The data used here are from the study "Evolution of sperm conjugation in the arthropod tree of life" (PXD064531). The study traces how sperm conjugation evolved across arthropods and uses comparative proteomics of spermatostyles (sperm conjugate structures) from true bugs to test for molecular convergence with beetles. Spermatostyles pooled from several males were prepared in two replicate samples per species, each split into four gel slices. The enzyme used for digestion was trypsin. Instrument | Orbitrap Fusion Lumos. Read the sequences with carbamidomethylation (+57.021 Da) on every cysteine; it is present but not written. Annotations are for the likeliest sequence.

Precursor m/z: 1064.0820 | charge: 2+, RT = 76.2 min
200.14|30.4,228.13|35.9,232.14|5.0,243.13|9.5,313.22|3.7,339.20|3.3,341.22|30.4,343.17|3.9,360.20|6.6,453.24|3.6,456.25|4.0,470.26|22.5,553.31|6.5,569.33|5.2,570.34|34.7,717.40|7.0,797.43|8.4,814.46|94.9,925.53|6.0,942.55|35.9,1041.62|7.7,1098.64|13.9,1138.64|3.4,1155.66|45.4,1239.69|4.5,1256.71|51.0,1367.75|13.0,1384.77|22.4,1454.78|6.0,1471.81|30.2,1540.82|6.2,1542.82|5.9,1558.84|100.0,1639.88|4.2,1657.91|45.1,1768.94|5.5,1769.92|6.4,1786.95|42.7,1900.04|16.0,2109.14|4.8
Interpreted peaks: y2 = 232.14, y3 = 360.20, y5 = 570.34, y6 = 717.40, y7 = 814.46, y8 = 942.55, y9 = 1041.62, y10 = 1098.64, y11 = 1155.66, y12 = 1256.71, y13 = 1384.77, y14 = 1471.81, y15 = 1558.84, y16 = 1657.91, y17 = 1786.95, y18 = 1900.04, b2 = 228.13, b3 = 341.22, b4 = 470.26, b5 = 569.33, y5-NH3 = 553.31, y7-NH3 = 797.43, y8-NH3 = 925.53, y11-NH3 = 1138.64, y12-NH3 = 1239.69, y13-NH3 = 1367.75, y14-NH3 = 1454.78, y16-H2O = 1639.88, y17-H2O = 1768.94, y17-NH3 = 1769.92, b4-NH3 = 453.24, a2 = 200.14, a3 = 313.22, internal IE = 243.13, internal PIQ = 339.20
Rank 1: NLIEVSSQTGGVKPFPIQGR
Probability: 0.99
Could also be: none
Molecular formula: C94H155N27O29
Cleavages seen: 16 of 19
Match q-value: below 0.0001
Source protein: Uncharacterized protein (g.46380, A0A1B6GPX4)
Order taken from the database: N1-L2, P16-I17, G19-R20